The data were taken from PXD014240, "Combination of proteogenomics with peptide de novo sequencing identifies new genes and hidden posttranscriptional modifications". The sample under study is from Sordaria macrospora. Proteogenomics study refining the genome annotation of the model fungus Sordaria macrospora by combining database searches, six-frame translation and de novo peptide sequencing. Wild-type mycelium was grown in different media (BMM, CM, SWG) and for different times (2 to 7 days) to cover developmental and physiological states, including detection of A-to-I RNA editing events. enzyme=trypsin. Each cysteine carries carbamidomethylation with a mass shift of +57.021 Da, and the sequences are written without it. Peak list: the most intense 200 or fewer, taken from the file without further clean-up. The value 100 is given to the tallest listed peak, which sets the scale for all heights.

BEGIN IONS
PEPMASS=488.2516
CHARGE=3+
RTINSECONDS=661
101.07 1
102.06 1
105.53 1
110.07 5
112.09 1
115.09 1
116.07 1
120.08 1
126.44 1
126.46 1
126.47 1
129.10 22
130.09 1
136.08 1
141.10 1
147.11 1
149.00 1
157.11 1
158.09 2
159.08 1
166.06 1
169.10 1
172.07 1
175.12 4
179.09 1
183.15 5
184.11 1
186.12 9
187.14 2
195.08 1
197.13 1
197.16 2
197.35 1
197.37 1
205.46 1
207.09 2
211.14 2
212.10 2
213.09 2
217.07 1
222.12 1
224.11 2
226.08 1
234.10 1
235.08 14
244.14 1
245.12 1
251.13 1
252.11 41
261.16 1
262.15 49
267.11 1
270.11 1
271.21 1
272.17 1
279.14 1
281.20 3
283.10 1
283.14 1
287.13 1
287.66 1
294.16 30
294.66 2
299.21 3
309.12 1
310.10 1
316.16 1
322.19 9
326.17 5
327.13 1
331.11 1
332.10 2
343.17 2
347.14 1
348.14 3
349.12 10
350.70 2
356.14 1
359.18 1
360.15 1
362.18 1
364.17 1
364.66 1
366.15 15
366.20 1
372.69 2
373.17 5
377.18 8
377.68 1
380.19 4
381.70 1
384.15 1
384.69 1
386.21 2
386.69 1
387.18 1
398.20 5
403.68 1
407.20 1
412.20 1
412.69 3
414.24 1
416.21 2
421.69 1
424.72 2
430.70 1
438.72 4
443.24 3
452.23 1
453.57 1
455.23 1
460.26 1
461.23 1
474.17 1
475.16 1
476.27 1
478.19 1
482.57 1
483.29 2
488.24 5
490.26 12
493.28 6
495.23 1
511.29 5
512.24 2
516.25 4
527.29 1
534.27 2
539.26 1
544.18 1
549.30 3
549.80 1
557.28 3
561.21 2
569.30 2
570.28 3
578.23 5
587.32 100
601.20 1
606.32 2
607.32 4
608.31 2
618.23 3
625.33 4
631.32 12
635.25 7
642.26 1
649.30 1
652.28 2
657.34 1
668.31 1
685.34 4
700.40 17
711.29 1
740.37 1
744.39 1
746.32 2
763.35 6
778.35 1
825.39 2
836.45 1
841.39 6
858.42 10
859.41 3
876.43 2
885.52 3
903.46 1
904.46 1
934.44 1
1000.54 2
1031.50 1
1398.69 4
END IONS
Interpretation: NHNPDGKLPLDSR, probability 99%
Modified residues: none | Theoretical neutral mass: 1461.7324 Da | Mass error: +0.4 ppm | Bonds covered: 11 of 12 | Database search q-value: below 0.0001 | Protein's organism: Sordaria macrospora | Observed mass: 1461.733 Da
Assigned peaks: immonium H 110.07 | immonium R-NH3 112.09 | y1-H2O 157.11 | y1-NH3 158.09 | y1 175.12 | internal LP-CO 183.15 | internal NP-CO 184.11 | internal GK 186.12 | internal LP 211.14 | internal NP 212.10 | internal PD 213.09 | a2 224.11 | b2-H2O 234.10 | b2-NH3 235.08 | y2-H2O 244.14 | y2-NH3 245.12 | b2 252.11 | y2 262.15 | internal PDG 270.11 | y5++ 294.16 | y5++ 13C 294.66 | internal GKL 299.21 | internal PLD 326.17 | internal NPD 327.13 | b3-H2O 348.14 | b3-NH3 349.12 | y6++ 350.70 | y3-NH3 360.15 | b3 366.15 | b7-H2O++ 373.17 | y3 377.18 | internal NPDG 384.15 | internal PDGK 398.20 | b8++ 438.72 | y4 490.26 | internal PDGKL 511.29 | y10++ 549.30 | y10++ 13C 549.80 | b5-NH3 561.21 | y5-H2O 569.30 | y5-NH3 570.28 | b5 578.23 | y5 587.32 | y11++ 606.32 | b6-NH3 618.23 | b6 635.25 | y6 700.40 | b7-NH3 746.32 | b7 763.35 | b8-H2O 858.42 | b8 876.43 | y8 885.52 | y9 1000.54